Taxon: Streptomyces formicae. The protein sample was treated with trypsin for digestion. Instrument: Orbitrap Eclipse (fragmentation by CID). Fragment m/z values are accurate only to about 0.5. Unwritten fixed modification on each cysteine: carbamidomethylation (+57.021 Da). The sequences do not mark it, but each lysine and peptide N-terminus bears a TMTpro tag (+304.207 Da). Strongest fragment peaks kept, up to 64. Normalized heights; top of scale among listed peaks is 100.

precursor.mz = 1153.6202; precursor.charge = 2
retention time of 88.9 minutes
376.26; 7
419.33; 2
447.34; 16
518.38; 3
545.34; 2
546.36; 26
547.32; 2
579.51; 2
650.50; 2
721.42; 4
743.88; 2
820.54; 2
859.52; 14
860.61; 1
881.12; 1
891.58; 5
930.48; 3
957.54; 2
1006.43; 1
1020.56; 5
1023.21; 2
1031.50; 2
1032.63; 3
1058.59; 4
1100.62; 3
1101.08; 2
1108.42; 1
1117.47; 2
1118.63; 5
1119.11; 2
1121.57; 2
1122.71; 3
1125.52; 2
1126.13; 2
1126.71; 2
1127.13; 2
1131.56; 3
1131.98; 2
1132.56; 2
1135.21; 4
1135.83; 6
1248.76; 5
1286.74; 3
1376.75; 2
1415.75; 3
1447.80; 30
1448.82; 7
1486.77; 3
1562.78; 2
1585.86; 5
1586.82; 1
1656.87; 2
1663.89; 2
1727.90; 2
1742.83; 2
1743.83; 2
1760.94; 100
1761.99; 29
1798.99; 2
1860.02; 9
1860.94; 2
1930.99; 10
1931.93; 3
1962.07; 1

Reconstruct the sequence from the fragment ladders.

Precursor at m/z 1153.6202 and 2+, hence neutral mass 2305.226 Da.

y ions, from the C-terminus, starting at water plus a proton (19.018):
y ion 721.42: +702.40 = unidentified residues
y ion 820.54: +99.12 = V
y ion 891.58: +71.04 = A
y ion 1020.56: +128.98 = E
y ion 1248.76: +228.20 = a gap that fits D + L/I, or E + V, or M + P, or N + N (order open)
y ion 1376.75: +127.99 = Q
y ion 1447.80: +71.05 = A
y ion 1562.78: +114.98 = D
y ion 1760.94: +198.16 = a gap that fits P + T, or V + V (order open)
y ion 1860.02: +99.08 = V
y ion 1930.99: +70.97 = A
Difference between MH+ and the last y ion: 375.24 = A with the terminal +304.21

In the b series, reading runs from the N-terminus and begins at a proton (1.007):
b1 376.26: +375.25 = A with the terminal +304.21
b2 447.34: +71.08 = A
b3 546.36: +99.02 = V
b ion 859.52: +313.16 = unidentified residues
b ion 1058.59: +199.07 = a gap that fits A + Q (order open)
b ion 1286.74: +228.15 = a gap that fits D + L/I, or E + V, or M + P, or N + N (order open)
b ion 1415.75: +129.01 = E
b ion 1486.77: +71.02 = A
b ion 1585.86: +99.09 = V
b ion 1656.87: +71.01 = A
b ion 1727.90: +71.03 = A
b ion 1798.99: +71.09 = A
b ion 1962.07: +163.08 = Y
The whole peptide (MH+ - H2O) lies 326.15 above the last b ion, matching possibly Y + Y

Reading, N- to C-terminus: AAV[198.16]DAQ[228.15]EAVAAAY[326.15] (unresolved stretches are given as masses).

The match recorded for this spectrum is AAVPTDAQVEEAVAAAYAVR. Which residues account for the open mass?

198.16: PT, 198.100 by calculation
228.15: VE, 228.111 by calculation
326.15: AVR, 326.207 by calculation
Whole peptide: calculated 2305.224 Da, measured 2305.226.

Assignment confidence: 0.99
Assignments: 721.42: y7, 820.54: y8, 891.58: y9, 1020.56: y10, 1248.76: y12, 1376.75: y13, 1447.80: y14, 1562.78: y15, 1760.94: y17, 1860.02: y18, 1930.99: y19, 376.26: b1, 447.34: b2, 546.36: b3, 859.52: b6, 1058.59: b8, 1286.74: b10, 1415.75: b11, 1486.77: b12, 1585.86: b13, 1656.87: b14, 1727.90: b15, 1798.99: b16, 1962.07: b17, 1131.56: y11-H2O, 1742.83: y17-H2O, 419.33: a2, 518.38: a3, 547.32: b3+i, 860.61: b6+i, 1448.82: y14+i, 1586.82: b13+i, 1761.99: y17+i, 1860.94: y18+i, 1931.93: y19+i